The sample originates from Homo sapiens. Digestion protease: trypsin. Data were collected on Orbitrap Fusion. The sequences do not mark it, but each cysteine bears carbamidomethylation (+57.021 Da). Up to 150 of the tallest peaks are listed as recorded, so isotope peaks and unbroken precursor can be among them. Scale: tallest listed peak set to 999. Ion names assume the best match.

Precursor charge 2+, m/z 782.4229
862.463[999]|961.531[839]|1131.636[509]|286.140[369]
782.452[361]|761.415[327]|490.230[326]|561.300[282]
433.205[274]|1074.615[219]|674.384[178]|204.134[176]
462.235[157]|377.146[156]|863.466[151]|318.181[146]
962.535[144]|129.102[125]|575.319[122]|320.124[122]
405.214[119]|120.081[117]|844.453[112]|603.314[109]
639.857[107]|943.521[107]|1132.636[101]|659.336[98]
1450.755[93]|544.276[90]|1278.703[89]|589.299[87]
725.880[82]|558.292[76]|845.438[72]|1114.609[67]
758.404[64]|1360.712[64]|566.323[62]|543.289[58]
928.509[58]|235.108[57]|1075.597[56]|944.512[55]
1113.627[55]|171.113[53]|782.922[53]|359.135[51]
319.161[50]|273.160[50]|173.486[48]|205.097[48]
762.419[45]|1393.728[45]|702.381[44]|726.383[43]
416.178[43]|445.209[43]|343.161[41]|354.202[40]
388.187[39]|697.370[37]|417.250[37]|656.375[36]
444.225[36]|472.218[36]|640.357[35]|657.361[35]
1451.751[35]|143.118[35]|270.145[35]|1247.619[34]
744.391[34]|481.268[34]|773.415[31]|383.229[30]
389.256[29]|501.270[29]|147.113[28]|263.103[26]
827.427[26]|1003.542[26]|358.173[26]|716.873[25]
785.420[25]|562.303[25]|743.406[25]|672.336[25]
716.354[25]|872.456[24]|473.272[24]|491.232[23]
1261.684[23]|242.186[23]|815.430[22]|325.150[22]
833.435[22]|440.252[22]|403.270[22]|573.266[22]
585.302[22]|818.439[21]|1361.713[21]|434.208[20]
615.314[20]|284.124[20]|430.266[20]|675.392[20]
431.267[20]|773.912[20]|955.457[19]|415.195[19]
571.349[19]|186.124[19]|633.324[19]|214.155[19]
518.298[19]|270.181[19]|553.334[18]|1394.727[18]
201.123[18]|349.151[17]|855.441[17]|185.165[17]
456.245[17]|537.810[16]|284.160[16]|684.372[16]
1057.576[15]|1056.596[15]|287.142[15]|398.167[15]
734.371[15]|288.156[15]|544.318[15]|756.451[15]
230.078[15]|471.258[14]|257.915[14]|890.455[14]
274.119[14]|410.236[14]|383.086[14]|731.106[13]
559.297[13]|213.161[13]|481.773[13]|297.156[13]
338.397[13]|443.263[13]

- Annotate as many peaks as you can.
  147.113 is y1 +K; 204.134 is y2 +G; 319.161 is y3 +D; 561.300 is y5 +KN; 674.384 is y6 +L; 761.415 is y7 +S; 862.463 is y8 +T; 961.531 is y9 +V; 481.268 is y9 2+; 1074.615 is y10 +L; 537.810 is y10 2+; 1278.703 is y12 +FG; 639.857 is y12 2+; 1393.728 is y13 +D; 697.370 is y13 2+; 1450.755 is y14 +G; 725.880 is y14 2+; 171.113 is b2 +IG; 286.140 is b3 +D; 433.205 is b4 +F; 490.230 is b5 +G; 603.314 is b6 +L; 702.381 is b7 +V; 890.455 is b9 +TS; 1003.542 is b10 +L; 1131.636 is b11 +K; 566.323 is b11 2+; 1360.712 is b13 +ND; 129.102 is y1-H2O; 186.124 is y2-H2O; 416.178 is y4-NH3; 543.289 is y5-H2O; 544.276 is y5-NH3; 656.375 is y6-H2O; 657.361 is y6-NH3; 743.406 is y7-H2O; 744.391 is y7-NH3; 844.453 is y8-H2O; 845.438 is y8-NH3; 943.521 is y9-H2O; 944.512 is y9-NH3; 1056.596 is y10-H2O; 1261.684 is y12-NH3; 716.873 is y14-H2O 2+; 415.195 is b4-H2O; 472.218 is b5-H2O; 585.302 is b6-H2O; 684.372 is b7-H2O; 785.420 is b8-H2O; 872.456 is b9-H2O; 1113.627 is b11-H2O; 1114.609 is b11-NH3; 143.118 is a2; 405.214 is a4; 462.235 is a5; 575.319 is a6; 773.415 is parent-H2O 2+; 185.165 is int. LV-CO; 201.123 is int. VT; 205.097 is int. FG; 213.161 is int. LV; 230.078 is int. ND; 235.108 is int. DF-CO; 242.186 is int. LK; 263.103 is int. DF; 270.145 is int. VTS-H2O; 270.181 is int. GLV; 288.156 is int. VTS; 318.181 is int. FGL; 320.124 is int. GDF; 358.173 is int. KND; 377.146 is int. GDFG; 417.250 is int. FGLV; 430.266 is int. TSLK; 443.263 is int. SLKN; 471.258 is int. LKND; 120.081 is imm F; 287.142 is b3 iso1; 434.208 is b4 iso1; 481.773 is y9 2+ iso1; 491.232 is b5 iso1; 562.303 is y5 iso1; 640.357 is y12 2+ iso1; 675.392 is y6 iso1; 726.383 is y14 2+ iso1; 762.419 is y7 iso1; 773.912 is parent-H2O 2+ iso1; 863.466 is y8 iso1; 962.535 is y9 iso1; 1132.636 is b11 iso1; 1361.713 is b13 iso1; 1394.727 is y13 iso1; 1451.751 is y14 iso1

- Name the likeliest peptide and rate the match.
  IGDFGLVTSLKNDGK, 99%